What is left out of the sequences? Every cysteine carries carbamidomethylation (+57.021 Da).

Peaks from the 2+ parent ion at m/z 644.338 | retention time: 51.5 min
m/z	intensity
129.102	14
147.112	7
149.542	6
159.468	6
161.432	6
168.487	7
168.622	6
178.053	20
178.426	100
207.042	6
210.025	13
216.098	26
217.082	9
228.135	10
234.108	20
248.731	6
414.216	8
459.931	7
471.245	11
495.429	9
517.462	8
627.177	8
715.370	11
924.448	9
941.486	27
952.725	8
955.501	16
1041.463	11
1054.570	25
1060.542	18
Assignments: 234.108 is y2 +QS, 1060.542 is y9, 228.135 is b2 +VQ, 414.216 is b3 +W, 941.486 is b8, 471.245 is b8²⁺, 1054.570 is b9 +L, 216.098 is y2-H2O, 217.082 is y2-NH3, 924.448 is b8-NH3
Hits:
1. VQWKVDNALQS (confidence 80%)
Observed mass: 1286.661 Da

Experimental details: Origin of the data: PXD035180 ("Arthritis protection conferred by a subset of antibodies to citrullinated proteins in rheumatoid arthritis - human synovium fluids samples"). The sample was taken from Homo sapiens. Experimental condition: material: synovial fluid, immunoprecipitated; clinical group: rheumatoid arthritis. Protease for the digest: trypsin. Run on Orbitrap Fusion Lumos, fragmented with HCD.